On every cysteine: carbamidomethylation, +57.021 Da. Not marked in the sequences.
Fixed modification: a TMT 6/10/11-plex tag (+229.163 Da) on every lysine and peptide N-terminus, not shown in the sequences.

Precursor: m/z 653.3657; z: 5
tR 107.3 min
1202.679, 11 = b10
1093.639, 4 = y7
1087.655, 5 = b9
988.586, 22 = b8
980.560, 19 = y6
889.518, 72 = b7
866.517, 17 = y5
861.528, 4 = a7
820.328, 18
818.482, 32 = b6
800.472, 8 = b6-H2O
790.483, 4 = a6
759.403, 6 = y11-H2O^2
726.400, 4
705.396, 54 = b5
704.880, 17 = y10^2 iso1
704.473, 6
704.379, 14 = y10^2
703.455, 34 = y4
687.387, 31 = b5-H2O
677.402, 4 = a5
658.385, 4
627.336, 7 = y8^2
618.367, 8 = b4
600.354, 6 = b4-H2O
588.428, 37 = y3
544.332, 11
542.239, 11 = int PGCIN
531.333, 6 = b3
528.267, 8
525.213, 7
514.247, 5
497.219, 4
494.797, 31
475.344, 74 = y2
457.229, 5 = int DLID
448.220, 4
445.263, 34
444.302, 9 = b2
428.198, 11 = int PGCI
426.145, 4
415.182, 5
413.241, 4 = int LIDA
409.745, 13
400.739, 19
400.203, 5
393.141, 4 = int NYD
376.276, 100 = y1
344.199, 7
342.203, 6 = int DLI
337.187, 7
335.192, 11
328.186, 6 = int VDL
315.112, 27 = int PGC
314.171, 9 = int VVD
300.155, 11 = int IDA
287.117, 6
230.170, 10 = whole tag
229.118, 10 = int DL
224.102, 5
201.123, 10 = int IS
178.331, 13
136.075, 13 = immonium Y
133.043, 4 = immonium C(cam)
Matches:
* TISSSLAVVDLIDAIQPGCINYDLVK (confidence 0.99)
Mods: only the fixed ones
Formula: C140[13C]8H246N32[15N]2O45S
Error: -0.5 ppm
Cleavages seen: 18 of 25
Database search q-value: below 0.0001
Observed mass: 3261.792 Da
Order not shown by the fragments: T1-I2, L11-Q16, P17-G18

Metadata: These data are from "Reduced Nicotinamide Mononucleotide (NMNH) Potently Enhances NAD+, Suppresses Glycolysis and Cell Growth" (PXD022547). Source species: Homo sapiens. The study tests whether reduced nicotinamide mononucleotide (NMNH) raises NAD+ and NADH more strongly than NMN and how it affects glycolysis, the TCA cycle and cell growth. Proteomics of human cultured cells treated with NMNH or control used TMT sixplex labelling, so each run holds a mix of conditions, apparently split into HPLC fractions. Sample details: material: cultured cells. Peptides were produced with trypsin as the protease. Fragmentation by HCD; spectra measured on Orbitrap Fusion Lumos.